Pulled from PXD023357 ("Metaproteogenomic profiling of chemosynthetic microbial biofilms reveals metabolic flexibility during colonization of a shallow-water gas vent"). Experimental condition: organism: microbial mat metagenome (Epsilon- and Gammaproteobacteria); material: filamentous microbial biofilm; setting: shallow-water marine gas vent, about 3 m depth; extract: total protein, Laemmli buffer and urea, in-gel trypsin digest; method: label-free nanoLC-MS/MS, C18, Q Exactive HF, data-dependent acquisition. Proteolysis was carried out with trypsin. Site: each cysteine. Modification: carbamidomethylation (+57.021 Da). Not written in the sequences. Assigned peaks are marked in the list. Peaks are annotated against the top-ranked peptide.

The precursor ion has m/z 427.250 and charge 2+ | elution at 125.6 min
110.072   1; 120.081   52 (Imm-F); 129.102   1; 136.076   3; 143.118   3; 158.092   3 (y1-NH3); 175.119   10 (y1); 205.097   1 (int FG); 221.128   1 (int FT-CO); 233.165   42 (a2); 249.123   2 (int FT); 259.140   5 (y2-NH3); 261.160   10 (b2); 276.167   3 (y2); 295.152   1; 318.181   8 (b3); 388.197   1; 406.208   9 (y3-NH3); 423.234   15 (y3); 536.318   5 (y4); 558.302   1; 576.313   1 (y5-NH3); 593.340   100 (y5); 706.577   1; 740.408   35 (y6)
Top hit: LFGIFTR
Assignment confidence: 0.55
Could also be: LFGLFTR, 0.45
I/L variants: identical fragment masses.
Measured neutral mass: 852.485 Da